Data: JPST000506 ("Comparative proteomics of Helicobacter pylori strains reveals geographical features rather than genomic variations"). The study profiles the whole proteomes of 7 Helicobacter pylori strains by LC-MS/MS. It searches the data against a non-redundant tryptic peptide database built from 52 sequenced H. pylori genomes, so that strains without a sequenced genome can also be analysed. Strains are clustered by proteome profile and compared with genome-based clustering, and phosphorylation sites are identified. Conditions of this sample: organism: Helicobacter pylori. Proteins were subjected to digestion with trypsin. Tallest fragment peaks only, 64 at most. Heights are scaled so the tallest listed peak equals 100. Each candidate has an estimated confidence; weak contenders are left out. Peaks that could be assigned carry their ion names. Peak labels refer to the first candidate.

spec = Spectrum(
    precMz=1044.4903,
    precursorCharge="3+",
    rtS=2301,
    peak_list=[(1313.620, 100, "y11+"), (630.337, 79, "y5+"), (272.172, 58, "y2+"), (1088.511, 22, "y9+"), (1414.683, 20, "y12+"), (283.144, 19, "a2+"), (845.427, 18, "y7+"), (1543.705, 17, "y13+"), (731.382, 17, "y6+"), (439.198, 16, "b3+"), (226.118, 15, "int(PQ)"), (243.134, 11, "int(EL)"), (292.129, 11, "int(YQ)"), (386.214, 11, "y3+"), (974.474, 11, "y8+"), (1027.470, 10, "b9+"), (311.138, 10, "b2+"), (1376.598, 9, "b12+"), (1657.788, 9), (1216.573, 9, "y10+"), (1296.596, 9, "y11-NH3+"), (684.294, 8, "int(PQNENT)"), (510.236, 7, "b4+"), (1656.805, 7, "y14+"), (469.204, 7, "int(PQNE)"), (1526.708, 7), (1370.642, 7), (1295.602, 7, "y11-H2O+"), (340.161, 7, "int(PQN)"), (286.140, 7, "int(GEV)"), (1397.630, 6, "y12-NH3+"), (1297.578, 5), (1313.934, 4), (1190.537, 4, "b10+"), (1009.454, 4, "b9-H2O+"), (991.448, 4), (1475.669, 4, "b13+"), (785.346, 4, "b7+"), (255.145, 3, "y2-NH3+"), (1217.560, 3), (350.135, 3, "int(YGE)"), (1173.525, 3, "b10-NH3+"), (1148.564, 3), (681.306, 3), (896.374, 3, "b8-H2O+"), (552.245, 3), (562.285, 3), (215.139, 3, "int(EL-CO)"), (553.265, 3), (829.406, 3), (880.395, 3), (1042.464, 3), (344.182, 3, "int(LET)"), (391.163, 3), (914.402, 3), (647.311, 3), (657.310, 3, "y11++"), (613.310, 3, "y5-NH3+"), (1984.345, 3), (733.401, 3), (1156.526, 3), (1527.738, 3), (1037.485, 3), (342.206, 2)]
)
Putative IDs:
#1 FYQASTSELYGEVLETPQNENTPFNPR: 0.99
Modifications: none; Chemical formula: C139H203N35O48; Error: -0.9 ppm; Bond coverage: 19 of 26; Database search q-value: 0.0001; Organism: Helicobacter pylori; Order not shown by the fragments: F1-Y2, S5-S7, E8-L9, G11-E12, P23-F24, P26-R27